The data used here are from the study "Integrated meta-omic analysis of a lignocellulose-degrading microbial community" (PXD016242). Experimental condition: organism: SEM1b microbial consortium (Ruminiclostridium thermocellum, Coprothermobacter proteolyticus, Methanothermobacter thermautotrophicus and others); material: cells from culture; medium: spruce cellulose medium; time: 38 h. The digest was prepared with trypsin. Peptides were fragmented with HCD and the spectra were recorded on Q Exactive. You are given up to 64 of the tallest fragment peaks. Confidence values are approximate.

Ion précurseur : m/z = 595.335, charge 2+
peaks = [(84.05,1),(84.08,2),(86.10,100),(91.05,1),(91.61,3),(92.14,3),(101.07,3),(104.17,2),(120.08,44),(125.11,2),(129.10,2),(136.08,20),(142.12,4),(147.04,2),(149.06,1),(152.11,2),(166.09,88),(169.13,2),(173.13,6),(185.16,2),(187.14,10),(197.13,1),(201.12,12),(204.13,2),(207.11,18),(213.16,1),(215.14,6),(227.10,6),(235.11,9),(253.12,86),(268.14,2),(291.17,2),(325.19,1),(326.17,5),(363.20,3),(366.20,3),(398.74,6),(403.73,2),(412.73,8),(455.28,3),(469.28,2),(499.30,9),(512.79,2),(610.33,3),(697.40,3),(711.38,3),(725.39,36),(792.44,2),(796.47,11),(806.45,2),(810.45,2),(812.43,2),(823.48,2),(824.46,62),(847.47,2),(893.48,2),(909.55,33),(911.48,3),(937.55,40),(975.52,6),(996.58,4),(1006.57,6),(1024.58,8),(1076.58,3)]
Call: LTQRPEVISF
Confidence in the match: 99%
Monoisotopic mass: 1188.6503 Da
Share of listed intensity explained: 87%
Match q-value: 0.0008
Specificity: one end was not made by the enzyme
Stretches of unproven order: P5-E6
Peak annotations: {"84.05": "imm. E-H2O", "86.10": "imm. L/I", "101.07": "imm. Q", "120.08": "imm. F", "166.09": "y1", "173.13": "internal-IS-CO", "185.16": "internal-VI-CO", "187.14": "a2", "197.13": "b2-H2O", "201.12": "internal-IS", "213.16": "internal-VI", "215.14": "b2", "227.10": "internal-PE", "235.11": "y2-H2O", "253.12": "y2", "325.19": "b3-H2O", "326.17": "b3-NH3", "363.20": "b6²⁺", "366.20": "y3", "403.73": "b7-H2O²⁺", "412.73": "b7²⁺", "469.28": "b8²⁺", "499.30": "b4", "512.79": "b9²⁺", "697.40": "a6", "725.39": "b6", "796.47": "a7", "806.45": "b7-H2O", "824.46": "b7", "847.47": "y7", "909.55": "a8", "937.55": "b8", "975.52": "y8", "996.58": "a9", "1006.57": "b9-H2O", "1024.58": "b9", "1076.58": "y9"}